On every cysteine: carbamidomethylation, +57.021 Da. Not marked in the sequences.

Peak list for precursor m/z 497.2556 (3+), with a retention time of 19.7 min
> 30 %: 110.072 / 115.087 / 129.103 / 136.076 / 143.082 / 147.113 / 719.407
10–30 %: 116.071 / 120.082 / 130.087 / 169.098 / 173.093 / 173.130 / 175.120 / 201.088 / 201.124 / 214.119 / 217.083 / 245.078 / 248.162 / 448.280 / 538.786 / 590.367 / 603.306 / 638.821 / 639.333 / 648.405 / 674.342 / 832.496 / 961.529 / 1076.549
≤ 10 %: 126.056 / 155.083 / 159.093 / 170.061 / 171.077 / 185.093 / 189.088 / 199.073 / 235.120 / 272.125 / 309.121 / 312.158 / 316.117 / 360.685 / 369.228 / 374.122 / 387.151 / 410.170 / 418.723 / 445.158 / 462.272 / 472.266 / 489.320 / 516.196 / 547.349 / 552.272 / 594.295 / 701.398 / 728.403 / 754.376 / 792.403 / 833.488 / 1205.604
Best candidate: AAAAEDEIETSVRK
Confidence: high, 99%
Other contenders: none in contention
Molecular formula: C61H104N18O25 | Theoretical neutral mass: 1488.7420 Da | Precursor error: +2.0 ppm | Cleavages seen: 10 of 13 | Protein match: Polymeric immunoglobulin receptor (PIGR, A0A9L0T780) | Species: Equus caballus | Observed mass: 1488.745 Da
Annotation: 115.087 [a2], 143.082 [b2], 719.407 [y6], 129.103 [y1-H2O], 147.113 [y1], 674.342 [y12(2+)], 590.367 [y5], 832.496 [y7], 638.821 [y11(2+)], 130.087 [y1-NH3], 214.119 [b3], 1076.549 [y9], 245.078 [int ED], 201.088 [int AE], 603.306 [y10(2+)], 538.786 [y9(2+)], 173.093 [int AE-CO], 961.529 [y8], 217.083 [int ED-CO], 374.122 [int EDE], 1205.604 [y10], 316.117 [int AED], 189.088 [int TS], 171.077 [int TS-H2O], 489.320 [y4], 701.398 [y6-H2O], 472.266 [y8-H2O(2+)], 594.295 [y10-H2O(2+)], 272.125 [int AAE], 387.151 [int AAED], 445.158 [int AEDE]

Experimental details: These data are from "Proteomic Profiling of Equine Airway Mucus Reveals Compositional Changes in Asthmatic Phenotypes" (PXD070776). Sample organism: Equus caballus. Sample conditions: material: airway mucus from bronchoalveolar lavage fluid; extract: Alcian Blue precipitated mucus pellet, FASP tryptic digest. Proteolysis was carried out with trypsin. The spectra come from Q Exactive HF, and fragmentation was by HCD.